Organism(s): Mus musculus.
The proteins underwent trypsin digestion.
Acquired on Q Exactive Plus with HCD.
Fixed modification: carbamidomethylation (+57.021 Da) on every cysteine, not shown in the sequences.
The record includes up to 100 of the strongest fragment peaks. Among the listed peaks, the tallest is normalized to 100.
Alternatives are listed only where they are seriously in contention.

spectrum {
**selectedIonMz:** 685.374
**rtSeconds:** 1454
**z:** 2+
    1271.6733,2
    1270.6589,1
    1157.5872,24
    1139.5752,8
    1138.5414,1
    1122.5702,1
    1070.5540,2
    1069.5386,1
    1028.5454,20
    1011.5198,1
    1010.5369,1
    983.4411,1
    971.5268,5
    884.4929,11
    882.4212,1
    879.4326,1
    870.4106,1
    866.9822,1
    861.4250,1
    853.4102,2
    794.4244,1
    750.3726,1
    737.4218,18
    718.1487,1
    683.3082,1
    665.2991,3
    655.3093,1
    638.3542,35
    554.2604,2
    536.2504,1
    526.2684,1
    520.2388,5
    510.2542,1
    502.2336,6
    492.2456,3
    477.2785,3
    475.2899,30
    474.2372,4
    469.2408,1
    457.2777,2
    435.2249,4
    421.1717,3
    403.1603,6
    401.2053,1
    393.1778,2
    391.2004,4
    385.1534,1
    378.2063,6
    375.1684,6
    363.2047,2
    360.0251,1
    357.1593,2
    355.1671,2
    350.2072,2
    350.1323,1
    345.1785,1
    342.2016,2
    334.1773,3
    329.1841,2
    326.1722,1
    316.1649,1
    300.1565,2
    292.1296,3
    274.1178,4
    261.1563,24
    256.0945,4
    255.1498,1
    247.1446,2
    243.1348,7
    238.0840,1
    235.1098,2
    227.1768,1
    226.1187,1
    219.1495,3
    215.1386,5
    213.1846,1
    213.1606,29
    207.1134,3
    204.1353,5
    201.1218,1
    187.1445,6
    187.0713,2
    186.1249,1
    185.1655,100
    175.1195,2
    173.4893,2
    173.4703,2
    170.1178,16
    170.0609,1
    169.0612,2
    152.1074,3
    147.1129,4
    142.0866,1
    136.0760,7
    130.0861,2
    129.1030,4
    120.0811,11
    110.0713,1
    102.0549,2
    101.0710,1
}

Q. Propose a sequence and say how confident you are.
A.
* VIEGSFVYK[hydroxyisobutyryl]GGK - 0.90

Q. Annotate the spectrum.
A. 102.0549 [immonium E], 120.0811 [immonium F], 129.1030 [y1-H2O], 130.0861 [y1-NH3], 136.0760 [immonium Y], 147.1129 [y1], 169.0612 [internal-EG-H2O], 185.1655 [a2], 186.1249 [y2-H2O], 187.0713 [internal-EG], 204.1353 [y2], 207.1134 [internal-SF-CO], 213.1606 [b2], 215.1386 [internal-IE-CO], 219.1495 [internal-FV-CO], 235.1098 [internal-SF], 243.1348 [internal-IE], 247.1446 [internal-FV], 261.1563 [y3], 274.1178 [internal-GSF-H2O], 292.1296 [internal-GSF], 300.1565 [internal-IEG], 316.1649 [internal-SFV-H2O], 329.1841 [internal-K[hydroxyisobutyryl]GG], 334.1773 [internal-SFV], 342.2016 [b3], 350.2072 [internal-YK[hydroxyisobutyryl]-CO], 378.2063 [internal-YK[hydroxyisobutyryl]], 391.2004 [internal-GSFV], 421.1717 [internal-EGSF], 435.2249 [internal-YK[hydroxyisobutyryl]G], 457.2777 [y4-H2O], 475.2899 [y4], 492.2456 [internal-YK[hydroxyisobutyryl]GG], 638.3542 [y5], 737.4218 [y6], 884.4929 [y7], 971.5268 [y8], 1010.5369 [y9-H2O], 1011.5198 [y9-NH3], 1028.5454 [y9], 1139.5752 [y10-H2O], 1157.5872 [y10]

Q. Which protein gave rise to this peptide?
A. Rab GDP dissociation inhibitor beta (Gdi2, Q61598), residues 104 to 115.

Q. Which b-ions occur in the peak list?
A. b2 and b3.